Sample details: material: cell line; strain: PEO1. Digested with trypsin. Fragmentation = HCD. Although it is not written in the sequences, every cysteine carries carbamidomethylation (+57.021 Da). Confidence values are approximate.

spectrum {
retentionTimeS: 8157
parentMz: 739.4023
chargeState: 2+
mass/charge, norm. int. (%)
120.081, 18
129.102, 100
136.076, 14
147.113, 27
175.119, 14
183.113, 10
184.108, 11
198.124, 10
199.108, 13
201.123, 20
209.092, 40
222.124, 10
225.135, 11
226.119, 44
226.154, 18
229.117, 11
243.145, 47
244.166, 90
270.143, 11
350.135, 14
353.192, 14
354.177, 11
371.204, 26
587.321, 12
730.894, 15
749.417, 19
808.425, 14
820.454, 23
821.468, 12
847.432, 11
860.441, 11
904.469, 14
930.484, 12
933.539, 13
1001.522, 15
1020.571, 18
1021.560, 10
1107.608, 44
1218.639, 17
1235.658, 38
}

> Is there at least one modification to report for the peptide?
No modifications to list.

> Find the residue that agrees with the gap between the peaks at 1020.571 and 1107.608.
Observed difference: 87.037. Matching residue: serine (S). Residue mass: 87.032.

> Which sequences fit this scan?
#1 NKQSSLASASFLPK - confident

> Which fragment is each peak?
immonium F: 120.08
y1-H2O: 129.10
y1: 147.11
int SL-H2O: 183.11
int SL: 201.12
b2-H2O: 225.14
b2-NH3: 226.12
y2-H2O: 226.15
b2: 243.15
y2: 244.17
b3-H2O: 353.19
b3-NH3: 354.18
b3: 371.20
prec-NH3++: 730.89
y7: 749.42
y8: 820.45
y9: 933.54
y10: 1020.57
y11: 1107.61
y12-NH3: 1218.64
y12: 1235.66

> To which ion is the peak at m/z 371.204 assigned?
For m/z 371.204, the assignment is b3: the first 3 residues (NKQ), charge 1+.

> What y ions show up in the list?
y1, y2, y7, y8, y9, y10, y11 and y12.

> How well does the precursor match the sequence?
With a calculated m/z of 739.4041, the error comes to -2.4 ppm.